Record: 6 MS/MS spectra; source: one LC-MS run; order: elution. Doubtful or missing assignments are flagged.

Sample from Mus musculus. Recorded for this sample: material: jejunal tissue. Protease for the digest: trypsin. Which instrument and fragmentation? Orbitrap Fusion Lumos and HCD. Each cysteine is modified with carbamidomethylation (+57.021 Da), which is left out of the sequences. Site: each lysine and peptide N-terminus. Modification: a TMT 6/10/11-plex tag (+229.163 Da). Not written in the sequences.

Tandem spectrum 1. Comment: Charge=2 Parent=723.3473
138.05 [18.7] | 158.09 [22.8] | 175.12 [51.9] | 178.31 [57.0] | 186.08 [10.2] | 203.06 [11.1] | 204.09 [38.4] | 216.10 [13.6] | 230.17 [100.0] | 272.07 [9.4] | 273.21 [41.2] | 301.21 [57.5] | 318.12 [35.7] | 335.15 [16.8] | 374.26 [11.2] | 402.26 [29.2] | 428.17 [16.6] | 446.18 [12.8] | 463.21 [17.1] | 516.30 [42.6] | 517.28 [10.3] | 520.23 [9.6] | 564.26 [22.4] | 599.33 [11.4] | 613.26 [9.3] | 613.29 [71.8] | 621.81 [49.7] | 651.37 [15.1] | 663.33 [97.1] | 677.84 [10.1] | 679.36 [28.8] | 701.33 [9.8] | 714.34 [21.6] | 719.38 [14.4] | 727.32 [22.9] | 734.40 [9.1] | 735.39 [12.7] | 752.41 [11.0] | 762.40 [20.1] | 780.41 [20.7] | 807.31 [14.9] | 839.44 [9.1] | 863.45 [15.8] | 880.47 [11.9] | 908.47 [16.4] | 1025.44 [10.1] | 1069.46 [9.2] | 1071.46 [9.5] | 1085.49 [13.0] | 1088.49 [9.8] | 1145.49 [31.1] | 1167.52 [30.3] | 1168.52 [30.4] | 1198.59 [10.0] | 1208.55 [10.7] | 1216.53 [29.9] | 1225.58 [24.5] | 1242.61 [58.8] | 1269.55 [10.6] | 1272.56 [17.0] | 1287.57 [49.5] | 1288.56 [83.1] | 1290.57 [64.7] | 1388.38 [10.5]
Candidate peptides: unknown

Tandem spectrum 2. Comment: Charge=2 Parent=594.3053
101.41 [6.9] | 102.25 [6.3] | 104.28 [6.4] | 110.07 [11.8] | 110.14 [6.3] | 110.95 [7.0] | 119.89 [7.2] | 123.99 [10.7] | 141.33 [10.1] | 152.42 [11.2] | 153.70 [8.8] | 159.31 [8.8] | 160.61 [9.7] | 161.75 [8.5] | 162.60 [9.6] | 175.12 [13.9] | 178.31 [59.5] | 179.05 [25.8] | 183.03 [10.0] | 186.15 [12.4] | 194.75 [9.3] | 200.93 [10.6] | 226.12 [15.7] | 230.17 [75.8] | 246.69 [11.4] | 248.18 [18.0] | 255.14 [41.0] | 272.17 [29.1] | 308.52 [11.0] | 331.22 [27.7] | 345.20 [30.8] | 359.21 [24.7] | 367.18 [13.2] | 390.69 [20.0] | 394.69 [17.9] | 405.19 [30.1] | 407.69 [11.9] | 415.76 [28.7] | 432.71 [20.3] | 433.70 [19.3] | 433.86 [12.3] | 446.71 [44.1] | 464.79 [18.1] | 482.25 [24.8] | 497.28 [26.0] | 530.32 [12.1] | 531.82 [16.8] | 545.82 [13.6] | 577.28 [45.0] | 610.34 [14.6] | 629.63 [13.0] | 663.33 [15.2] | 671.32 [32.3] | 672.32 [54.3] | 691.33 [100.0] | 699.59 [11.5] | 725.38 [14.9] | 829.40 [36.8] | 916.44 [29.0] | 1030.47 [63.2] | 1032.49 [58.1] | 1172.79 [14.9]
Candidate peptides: {"EMSNPQPR": "toss-up, 45%", "anything else": "toss-up, 55%"}
Fragment assignments:
175.12: y1
230.17: tag ion
255.14: y2-NH3
272.17: y2
331.22: a1
359.21: b1
497.28: y4
577.28: b3
663.33: a4
691.33: b4
829.40: y7
916.44: b6

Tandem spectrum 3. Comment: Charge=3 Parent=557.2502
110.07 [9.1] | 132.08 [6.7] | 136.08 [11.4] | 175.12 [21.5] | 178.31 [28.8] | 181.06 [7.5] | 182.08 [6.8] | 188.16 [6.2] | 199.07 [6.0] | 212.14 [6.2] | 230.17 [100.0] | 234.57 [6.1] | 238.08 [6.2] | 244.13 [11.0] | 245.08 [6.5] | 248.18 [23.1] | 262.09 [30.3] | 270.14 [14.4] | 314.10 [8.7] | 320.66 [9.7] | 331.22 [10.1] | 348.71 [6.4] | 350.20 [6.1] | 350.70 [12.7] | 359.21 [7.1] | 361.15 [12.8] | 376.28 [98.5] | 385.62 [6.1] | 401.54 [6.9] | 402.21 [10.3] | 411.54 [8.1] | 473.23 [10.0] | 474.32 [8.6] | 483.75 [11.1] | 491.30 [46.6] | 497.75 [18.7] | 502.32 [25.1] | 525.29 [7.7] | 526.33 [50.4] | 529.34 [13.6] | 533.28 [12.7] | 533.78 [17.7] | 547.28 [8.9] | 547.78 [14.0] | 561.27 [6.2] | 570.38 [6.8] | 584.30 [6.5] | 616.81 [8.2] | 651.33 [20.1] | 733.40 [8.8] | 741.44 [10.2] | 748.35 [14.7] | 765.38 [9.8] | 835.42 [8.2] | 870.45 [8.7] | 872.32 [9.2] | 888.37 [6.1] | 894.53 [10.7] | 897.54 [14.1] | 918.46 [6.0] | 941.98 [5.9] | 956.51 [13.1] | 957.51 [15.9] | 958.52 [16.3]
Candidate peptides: no peptide assigned

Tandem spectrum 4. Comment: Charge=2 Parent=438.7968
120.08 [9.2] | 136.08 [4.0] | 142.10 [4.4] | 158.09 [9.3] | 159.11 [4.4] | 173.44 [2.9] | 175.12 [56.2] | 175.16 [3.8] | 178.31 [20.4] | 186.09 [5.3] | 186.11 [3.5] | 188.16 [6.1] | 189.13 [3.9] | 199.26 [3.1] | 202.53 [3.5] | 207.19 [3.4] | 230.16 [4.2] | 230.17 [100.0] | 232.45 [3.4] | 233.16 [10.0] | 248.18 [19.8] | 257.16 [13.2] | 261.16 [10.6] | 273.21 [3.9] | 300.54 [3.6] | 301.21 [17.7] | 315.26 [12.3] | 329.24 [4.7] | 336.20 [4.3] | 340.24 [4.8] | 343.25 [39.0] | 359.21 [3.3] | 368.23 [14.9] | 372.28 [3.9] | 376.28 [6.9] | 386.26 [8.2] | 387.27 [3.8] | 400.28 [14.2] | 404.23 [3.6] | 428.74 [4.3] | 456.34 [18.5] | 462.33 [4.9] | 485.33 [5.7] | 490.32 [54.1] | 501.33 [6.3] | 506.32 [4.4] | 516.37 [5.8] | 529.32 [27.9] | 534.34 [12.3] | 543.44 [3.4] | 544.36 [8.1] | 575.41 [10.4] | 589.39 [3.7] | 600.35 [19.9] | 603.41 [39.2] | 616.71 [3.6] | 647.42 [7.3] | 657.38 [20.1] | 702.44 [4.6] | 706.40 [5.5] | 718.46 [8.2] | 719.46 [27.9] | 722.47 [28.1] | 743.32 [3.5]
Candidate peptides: none found

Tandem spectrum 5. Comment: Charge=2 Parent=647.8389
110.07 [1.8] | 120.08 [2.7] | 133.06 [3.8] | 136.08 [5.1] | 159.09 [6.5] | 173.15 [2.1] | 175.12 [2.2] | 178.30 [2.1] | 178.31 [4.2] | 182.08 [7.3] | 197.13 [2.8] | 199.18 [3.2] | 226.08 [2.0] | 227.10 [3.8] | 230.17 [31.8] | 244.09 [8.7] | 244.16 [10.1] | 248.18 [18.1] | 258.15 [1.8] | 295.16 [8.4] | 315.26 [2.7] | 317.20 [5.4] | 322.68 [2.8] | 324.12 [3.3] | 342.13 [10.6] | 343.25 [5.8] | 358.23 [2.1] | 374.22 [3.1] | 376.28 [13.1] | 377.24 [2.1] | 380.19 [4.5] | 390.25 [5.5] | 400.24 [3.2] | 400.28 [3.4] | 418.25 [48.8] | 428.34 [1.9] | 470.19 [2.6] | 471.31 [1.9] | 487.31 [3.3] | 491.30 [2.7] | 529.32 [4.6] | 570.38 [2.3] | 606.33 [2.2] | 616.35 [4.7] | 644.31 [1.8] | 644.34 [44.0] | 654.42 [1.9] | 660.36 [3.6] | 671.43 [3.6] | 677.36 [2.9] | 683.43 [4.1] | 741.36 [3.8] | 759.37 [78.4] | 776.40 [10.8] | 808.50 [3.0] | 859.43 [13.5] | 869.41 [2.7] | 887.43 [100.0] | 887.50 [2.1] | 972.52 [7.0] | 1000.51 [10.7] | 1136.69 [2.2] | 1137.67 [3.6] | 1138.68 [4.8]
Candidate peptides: unknown

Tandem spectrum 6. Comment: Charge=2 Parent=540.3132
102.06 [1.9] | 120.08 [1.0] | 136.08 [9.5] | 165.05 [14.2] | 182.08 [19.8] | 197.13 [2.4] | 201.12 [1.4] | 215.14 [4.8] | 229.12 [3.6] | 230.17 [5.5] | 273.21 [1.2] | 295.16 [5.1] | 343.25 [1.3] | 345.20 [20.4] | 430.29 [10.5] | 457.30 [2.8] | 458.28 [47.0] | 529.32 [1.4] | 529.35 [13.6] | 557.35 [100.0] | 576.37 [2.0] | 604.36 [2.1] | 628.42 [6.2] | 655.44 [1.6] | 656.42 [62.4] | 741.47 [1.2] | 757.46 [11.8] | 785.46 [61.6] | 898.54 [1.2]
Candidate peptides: unidentified